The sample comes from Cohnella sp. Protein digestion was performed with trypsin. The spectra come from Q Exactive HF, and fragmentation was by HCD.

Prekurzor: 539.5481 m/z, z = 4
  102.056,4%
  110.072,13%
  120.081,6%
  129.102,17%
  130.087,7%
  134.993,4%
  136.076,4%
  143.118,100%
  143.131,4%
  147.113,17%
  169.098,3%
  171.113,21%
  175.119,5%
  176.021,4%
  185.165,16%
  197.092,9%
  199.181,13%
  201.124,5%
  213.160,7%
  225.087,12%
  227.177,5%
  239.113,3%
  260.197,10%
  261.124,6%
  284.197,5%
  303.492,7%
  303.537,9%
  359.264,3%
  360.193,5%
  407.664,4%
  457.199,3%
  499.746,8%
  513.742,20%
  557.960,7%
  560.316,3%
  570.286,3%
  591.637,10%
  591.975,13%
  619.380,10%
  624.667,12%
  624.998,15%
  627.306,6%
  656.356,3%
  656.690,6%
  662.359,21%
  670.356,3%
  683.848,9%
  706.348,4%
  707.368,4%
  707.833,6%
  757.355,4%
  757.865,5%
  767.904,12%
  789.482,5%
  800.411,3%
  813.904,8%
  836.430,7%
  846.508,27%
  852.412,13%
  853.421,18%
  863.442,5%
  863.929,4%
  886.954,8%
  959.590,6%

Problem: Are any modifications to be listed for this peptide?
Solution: None to report.

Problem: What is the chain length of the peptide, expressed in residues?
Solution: Peptide length = 20 residues.

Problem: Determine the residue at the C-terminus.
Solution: The residue is lysine (K).

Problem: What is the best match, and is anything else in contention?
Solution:
1. GILVTHGHEDHIGGLPYVLK	near certain

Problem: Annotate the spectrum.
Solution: 143.12 (a2), 846.51 (y8), 171.11 (b2), 662.36 (y18^3), 147.11 (y1), 129.10 (y1-H2O), 185.17 (int. LV-CO), 625.00 (y17^3 13C), 199.18 (int. IL-CO), 591.98 (y16^3 13C), 110.07 (immonium H), 767.90 (y14^2), 624.67 (y17^3), 260.20 (y2), 591.64 (y16^3), 619.38 (y5), 683.85 (b13^2), 886.95 (y16^2), 557.96 (y15^3), 213.16 (int. LV), 130.09 (y1-NH3), 836.43 (y15^2), 959.59 (y9), 261.12 (int. PY), 284.20 (b3), 360.19 (int. PYV), 789.48 (y7), 201.12 (int. VT), 227.18 (int. IL), 136.08 (immonium Y), 102.06 (immonium E), 239.11 (int. TH), 670.36 (b19^3), 359.26 (y3)

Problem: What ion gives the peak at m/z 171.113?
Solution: m/z 171.113 = b2; the first 2 residues (GI), charge 1+.